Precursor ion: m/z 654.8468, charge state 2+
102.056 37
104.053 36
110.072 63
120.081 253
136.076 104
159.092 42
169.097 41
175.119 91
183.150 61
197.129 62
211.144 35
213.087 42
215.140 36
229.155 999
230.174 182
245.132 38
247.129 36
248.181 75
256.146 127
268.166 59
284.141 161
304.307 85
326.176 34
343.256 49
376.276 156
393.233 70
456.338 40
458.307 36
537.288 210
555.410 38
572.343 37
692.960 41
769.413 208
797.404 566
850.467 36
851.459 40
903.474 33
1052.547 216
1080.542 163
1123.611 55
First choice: [TMT6plex]-YGSPYPWPL
How sure: 95%
Molecular formula: C63[13C]4H90N11[15N]O15
Bonds covered: 4 of 8
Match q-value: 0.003
Precursor neutral mass: 1307.679 Da
Cleavage: one end was not made by the enzyme
Stretches of unproven order: G2-S3, P4-Y5, P6-W7, P8-L9
Fragment annotation: 229.16 [y2]; 393.23 [b1]; 537.29 [b3]; 797.40 [b5]; 1080.54 [b7]; 211.14 [y2-H2O]; 769.41 [a5]; 1052.55 [a7]; 256.15 [int. PW-CO]; 284.14 [int. PW]; 136.08 [Imm-Y]; 159.09 [Imm-W]

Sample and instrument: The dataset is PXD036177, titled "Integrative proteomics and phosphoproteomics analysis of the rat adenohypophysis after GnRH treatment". Sample source (organism): Rattus norvegicus. Conditions of this sample: material: adenohypophysis; multiplexed conditions: negative control and GnRH (gonadorelin) treated. Enzyme used for proteolysis: trypsin. Mass spectrometer: Q Exactive HF. Fragmentation method: HCD.